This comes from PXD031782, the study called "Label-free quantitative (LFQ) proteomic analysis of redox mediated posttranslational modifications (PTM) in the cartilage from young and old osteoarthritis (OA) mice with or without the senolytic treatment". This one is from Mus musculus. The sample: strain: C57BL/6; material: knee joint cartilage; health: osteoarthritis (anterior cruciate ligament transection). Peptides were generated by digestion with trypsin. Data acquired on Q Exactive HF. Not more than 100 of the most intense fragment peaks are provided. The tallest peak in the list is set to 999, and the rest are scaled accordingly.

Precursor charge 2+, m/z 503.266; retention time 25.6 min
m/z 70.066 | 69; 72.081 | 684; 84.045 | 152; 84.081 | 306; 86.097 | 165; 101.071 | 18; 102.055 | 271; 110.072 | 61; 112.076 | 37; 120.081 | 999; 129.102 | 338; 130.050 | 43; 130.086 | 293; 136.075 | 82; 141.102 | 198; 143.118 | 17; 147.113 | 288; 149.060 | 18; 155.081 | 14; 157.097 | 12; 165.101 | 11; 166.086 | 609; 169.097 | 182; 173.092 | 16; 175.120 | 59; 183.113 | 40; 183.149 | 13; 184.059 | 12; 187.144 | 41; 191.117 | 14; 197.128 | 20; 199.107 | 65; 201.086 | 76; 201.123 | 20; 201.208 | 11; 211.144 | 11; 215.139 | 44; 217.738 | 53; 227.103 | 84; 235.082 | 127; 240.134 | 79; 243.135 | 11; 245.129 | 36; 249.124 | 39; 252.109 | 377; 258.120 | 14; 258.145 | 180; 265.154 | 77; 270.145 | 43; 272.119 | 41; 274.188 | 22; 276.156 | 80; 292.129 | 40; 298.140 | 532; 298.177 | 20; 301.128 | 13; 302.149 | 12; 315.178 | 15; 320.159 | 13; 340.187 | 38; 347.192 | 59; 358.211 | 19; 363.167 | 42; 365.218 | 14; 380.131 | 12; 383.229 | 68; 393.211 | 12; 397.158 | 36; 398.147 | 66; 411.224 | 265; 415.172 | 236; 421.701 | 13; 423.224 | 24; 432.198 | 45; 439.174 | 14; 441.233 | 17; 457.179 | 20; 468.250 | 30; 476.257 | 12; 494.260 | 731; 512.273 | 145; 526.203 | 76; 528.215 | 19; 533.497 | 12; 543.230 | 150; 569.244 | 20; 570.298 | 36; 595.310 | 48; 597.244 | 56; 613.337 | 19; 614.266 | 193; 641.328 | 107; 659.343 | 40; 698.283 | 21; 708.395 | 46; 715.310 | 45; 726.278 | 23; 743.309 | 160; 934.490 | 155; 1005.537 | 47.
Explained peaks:
* 70.07 = P immonium
* 84.05 = E-H2O immonium
* 84.08 = K-NH3 immonium
* 86.10 = L/I immonium
* 102.06 = E immonium
* 120.08 = F immonium
* 129.10 = y1-H2O
* 130.09 = y1-NH3
* 141.10 = a2
* 147.11 = y1
* 155.08 = internal-TA-H2O
* 169.10 = b2
* 173.09 = internal-TA
* 199.11 = internal-PE-CO
* 201.09 = internal-AE
* 215.14 = internal-EL-CO
* 227.10 = internal-PE
* 243.14 = internal-EL
* 249.12 = internal-FT
* 258.15 = y2-H2O
* 270.15 = a3
* 276.16 = y2
* 298.14 = b3
* 302.15 = internal-FTA-H2O
* 320.16 = internal-FTA
* 340.19 = internal-PEL
* 347.19 = y3
* 383.23 = a4
* 393.21 = b4-H2O
* 411.22 = b4
* 494.26 = precursor-H2O 2+
* 595.31 = y5
* 641.33 = b6-H2O
* 659.34 = b6
* 708.40 = y6
* 934.49 = y8
Proposed peptide: APELFTAEK
ID confidence: strong, 95%
Molecular formula: C46H72N10O15 | Explained intensity: 58% | Bonds covered: 7 of 8 | Protein: Glycogen debranching enzyme (Agl, F8VPN4) | Species: Mus musculus | Observed mass: 1004.517 Da